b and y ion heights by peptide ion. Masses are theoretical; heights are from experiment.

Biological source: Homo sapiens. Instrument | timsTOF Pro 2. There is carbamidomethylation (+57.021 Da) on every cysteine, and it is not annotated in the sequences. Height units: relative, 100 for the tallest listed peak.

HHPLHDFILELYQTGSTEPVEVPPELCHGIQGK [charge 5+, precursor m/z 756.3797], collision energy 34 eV
275.125 12 b2
332.193 52 y3
369.178 49 b6²⁺
442.712 58 b7²⁺
445.277 56 y4
485.262 86 b4
499.254 47 b8²⁺
502.298 22 y5
555.796 58 b9²⁺
569.787 53 y10²⁺
618.314 100 y11²⁺
620.317 66 b10²⁺
622.321 21 b5
639.357 39 y6
667.848 39 y12²⁺
676.859 73 b11²⁺
732.369 22 y13²⁺
737.348 20 b6
758.391 34 b12²⁺
781.903 49 y14²⁺
799.388 25 y7
822.420 64 b13²⁺
830.430 98 y15²⁺
872.944 33 b14²⁺
884.416 52 b7
894.951 22 y16²⁺
945.475 40 y17²⁺
997.500 24 b8
1017.502 30 y19²⁺
1060.016 28 b18²⁺
1110.584 10 b9
1235.620 11 y11

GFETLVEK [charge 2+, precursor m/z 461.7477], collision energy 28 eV
276.155 73 y2
334.140 20 b3
375.224 77 y3
435.187 36 b4
488.308 62 y4
589.356 82 y5
718.398 100 y6

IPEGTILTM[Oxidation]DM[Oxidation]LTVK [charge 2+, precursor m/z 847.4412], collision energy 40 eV
246.181 33 y2
340.187 21 b3
347.229 34 y3
397.208 34 b4
460.313 8 y4
498.256 100 b5
607.348 44 y5
611.340 31 b6
722.375 33 y6
724.424 8 b7
825.472 18 b8
869.411 21 y7
970.458 8 y8
1083.542 8 y9
1087.534 16 b10
1234.569 8 b11

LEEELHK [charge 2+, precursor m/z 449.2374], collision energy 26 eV
284.172 62 y2
526.298 77 y4
614.303 15 b5
655.341 100 y5
751.362 17 b6
784.384 64 y6

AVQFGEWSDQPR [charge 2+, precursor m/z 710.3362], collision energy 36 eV
272.172 51 y2
299.171 61 b3
400.230 55 y3
446.240 30 b4
503.261 32 b5
515.257 20 y4
602.289 100 y5
632.304 8 b6
788.369 43 y6
818.383 51 b7
917.411 22 y7
974.433 53 y8
1020.442 8 b9
1121.501 31 y9
1148.501 18 b10
1249.560 33 y10

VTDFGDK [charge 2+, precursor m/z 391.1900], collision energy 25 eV
262.140 31 y2
319.161 48 y3
466.230 44 y4
581.257 61 y5
682.304 100 y6

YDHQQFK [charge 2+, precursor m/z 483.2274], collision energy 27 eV
279.098 100 b2
294.181 71 y2
416.156 35 b3
422.240 34 y3
544.215 57 b4
550.298 18 y4
672.274 92 b5
687.357 55 y5
802.384 43 y6
819.342 34 b6

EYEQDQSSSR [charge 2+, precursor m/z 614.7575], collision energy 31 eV
293.113 47 b2
436.215 37 y4
550.214 20 b4
564.274 42 y5
679.301 100 y6
807.359 22 y7
936.402 37 y8

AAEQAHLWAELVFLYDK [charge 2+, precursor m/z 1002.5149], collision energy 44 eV
400.183 53 b4
425.203 23 y3
471.220 53 b5
538.287 84 y4
608.279 100 b6
685.356 88 y5
721.363 100 b7
907.442 51 b8
978.479 56 b9
1107.522 58 b10
1220.606 26 b11
1283.667 56 y10

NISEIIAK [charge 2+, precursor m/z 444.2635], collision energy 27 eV
218.150 100 y2
228.134 55 b2
331.234 59 y3
444.209 64 b4
444.318 67 y4
573.361 11 y5
660.393 93 y6
670.377 49 b6
773.477 45 y7

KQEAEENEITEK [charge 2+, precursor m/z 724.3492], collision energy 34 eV
377.203 100 y3
386.203 85 b3
715.326 52 b6
862.415 72 y7
958.411 100 b8
1191.538 26 y10
1319.596 22 y11

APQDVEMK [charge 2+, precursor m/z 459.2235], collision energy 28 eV
278.153 31 y2
407.196 33 y3
412.183 11 b4
506.264 15 y4
511.251 7 b5
621.291 100 y5
640.294 18 b6
749.350 65 y6
771.334 6 b7
846.403 21 y7

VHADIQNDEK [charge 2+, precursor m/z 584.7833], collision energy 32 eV
237.135 98 b2
276.155 97 y2
308.172 39 b3
391.182 24 y3
423.199 64 b4
505.225 48 y4
536.283 53 b5
633.284 10 y5
664.341 11 b6
746.368 27 y6
861.395 47 y7
893.411 10 b8
932.432 100 y8
1069.491 27 y9